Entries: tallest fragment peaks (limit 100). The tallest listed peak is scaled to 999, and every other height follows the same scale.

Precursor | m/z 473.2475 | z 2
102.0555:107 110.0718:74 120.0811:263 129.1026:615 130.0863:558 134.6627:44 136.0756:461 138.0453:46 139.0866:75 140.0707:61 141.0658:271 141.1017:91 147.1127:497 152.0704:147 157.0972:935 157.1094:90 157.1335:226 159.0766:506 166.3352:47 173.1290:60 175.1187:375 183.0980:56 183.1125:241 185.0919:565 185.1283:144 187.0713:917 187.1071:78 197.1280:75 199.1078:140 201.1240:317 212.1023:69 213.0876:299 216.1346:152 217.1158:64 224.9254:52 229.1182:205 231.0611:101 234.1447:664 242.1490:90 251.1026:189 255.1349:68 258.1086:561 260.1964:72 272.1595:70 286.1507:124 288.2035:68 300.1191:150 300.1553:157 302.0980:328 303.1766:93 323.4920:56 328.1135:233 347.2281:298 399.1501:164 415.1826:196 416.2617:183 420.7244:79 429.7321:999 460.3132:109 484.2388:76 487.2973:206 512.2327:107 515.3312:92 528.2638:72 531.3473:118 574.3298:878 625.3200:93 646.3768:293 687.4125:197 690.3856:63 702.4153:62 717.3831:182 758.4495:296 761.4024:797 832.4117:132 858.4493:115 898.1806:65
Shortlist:
#1 SPDDALLSK, probability 99%
Modified residues: none; Cleavages seen: 8 of 8; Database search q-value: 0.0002; Protein match: Apolipoprotein B-100 (apoba, A0A1S3SQ44); Location: 555-563; Organism: Salmo salar; Residues whose order the peaks leave open: none
Marked peaks: [(147.1127, "y1"), (234.1447, "y2"), (347.2281, "y3"), (460.3132, "y4"), (531.3473, "y5"), (646.3768, "y6"), (761.4024, "y7"), (858.4493, "y8"), (429.7321, "y8 2+"), (185.0919, "b2"), (300.1191, "b3"), (129.1026, "y1-H2O"), (130.0863, "y1-NH3"), (216.1346, "y2-H2O"), (217.1158, "y2-NH3"), (420.7244, "y8-H2O 2+"), (157.0972, "a2"), (300.1553, "internal DAL"), (302.0980, "internal DDA"), (328.1135, "internal PDD"), (399.1501, "internal PDDA"), (415.1826, "internal DDAL"), (512.2327, "internal PDDAL"), (625.3200, "internal PDDALL")]

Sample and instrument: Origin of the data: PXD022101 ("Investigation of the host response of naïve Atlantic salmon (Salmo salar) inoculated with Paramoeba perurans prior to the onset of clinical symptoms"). Sample species: Salmo salar. Serum diluted in Tris/SDS buffer, reduced with DTT, FASP clean-up, iodoacetamide alkylation, trypsin digestion, C18 StageTip desalting; 60 min C18 nanoLC gradient, Q Exactive data-dependent top-12 HCD, label-free. The sample: material: blood serum. Digestion: trypsin. Instrument: Q Exactive (fragmentation by HCD).